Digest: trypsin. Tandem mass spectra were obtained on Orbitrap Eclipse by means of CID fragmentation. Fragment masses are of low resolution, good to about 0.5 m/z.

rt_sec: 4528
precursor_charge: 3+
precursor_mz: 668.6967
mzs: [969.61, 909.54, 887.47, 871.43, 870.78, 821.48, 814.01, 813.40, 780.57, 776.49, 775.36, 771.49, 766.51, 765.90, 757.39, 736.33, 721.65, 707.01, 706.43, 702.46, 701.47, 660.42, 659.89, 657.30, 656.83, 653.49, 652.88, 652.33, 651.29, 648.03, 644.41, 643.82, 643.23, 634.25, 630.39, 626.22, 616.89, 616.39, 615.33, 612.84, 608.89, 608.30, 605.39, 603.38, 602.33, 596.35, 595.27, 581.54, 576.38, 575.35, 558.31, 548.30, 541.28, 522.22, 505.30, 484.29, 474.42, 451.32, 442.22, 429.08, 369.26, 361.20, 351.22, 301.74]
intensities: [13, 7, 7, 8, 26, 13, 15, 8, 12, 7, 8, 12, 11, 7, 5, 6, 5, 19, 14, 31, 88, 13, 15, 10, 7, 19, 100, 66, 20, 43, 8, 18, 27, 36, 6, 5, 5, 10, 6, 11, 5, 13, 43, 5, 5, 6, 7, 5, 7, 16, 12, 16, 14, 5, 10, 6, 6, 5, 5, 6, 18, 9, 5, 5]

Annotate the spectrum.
{"361.20": "y3 +EGR", "474.42": "y4 +L", "775.36": "y7 +TVT", "652.33": "y12(2+)", "505.30": "b2 +[TMTpro]-AE", "602.33": "b3 +P", "701.47": "b4 +V", "615.33": "b9(2+)", "765.90": "b12(2+) +TVT", "558.31": "y5-NH3", "706.43": "b11-H2O(2+)", "575.35": "y5 or y10(2+)", "702.46": "b4 13C"}

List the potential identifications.
[TMTpro]-AEPVPGTC[Carbamidomethyl]LTVTLEGR [secure]